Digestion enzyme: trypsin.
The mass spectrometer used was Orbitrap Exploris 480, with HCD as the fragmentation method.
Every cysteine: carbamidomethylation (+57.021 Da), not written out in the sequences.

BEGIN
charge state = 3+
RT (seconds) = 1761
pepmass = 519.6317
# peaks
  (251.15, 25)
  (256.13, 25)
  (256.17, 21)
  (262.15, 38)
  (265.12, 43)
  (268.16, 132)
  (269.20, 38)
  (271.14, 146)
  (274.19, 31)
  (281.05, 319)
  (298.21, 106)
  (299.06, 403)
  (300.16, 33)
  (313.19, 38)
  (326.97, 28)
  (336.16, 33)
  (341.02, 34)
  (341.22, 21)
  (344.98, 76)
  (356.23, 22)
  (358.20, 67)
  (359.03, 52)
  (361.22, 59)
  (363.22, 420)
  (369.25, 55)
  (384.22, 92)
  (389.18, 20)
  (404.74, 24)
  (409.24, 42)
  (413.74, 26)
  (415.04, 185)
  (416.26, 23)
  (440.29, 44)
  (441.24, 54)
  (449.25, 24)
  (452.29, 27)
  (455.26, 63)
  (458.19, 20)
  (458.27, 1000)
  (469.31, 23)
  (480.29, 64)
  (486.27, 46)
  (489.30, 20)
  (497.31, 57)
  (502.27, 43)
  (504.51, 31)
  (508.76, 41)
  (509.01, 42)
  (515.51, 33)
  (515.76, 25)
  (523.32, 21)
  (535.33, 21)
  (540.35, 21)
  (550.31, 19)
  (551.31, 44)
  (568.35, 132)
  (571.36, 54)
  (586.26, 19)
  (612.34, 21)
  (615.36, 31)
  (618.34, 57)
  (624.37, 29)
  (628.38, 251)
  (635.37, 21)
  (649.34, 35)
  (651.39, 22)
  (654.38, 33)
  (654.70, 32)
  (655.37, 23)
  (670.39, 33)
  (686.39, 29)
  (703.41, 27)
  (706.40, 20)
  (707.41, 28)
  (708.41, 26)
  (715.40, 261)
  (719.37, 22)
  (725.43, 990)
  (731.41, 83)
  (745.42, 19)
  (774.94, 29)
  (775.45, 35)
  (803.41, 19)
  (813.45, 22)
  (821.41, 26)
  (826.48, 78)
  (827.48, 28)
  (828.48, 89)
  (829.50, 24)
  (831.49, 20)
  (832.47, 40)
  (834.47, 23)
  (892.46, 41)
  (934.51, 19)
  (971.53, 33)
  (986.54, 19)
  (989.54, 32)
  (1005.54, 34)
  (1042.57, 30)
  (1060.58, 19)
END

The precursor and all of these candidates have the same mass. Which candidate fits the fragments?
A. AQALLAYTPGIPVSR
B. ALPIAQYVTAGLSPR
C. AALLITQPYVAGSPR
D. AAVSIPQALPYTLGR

(A)
The b and y ion matches total 18 for A, 0 for B, 2 for C and 1 for D.

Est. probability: 99%
Fragment ions: {"internal TPG": 256.13, "y2": 262.15, "internal YT": 265.12, "internal PGI": 268.16, "b3": 271.14, "internal ALL": 298.21, "internal QAL": 313.19, "internal AYT": 336.16, "a4": 356.23, "y3": 361.22, "y7^2+": 363.22, "internal ALLA": 369.25, "b4": 384.22, "y8-18^2+": 404.74, "y8^2+": 413.74, "y4-17": 441.24, "y4": 458.27, "a5": 469.31, "b5-17": 480.29, "y9-18^2+": 486.27, "b5": 497.31, "a6": 540.35, "b6-17": 551.31, "b6": 568.35, "y5": 571.36, "y6": 628.38, "y12-17^2+": 635.37, "y13-18^2+": 670.39, "a7": 703.41, "y7-18": 707.41, "y7-17": 708.41, "y7": 725.43, "b7": 731.41, "y8": 826.48, "b8": 832.47, "y9-18": 971.53, "b10": 986.54, "y9": 989.54, "y10-18": 1042.57, "y10": 1060.58}
Probable second peptide in the scan: IAEVLHINDLKLPEGVSVK, charge 4, m/z 519.30; its peaks: y5 489.30, y7 715.40, y8 828.48, b9 1005.54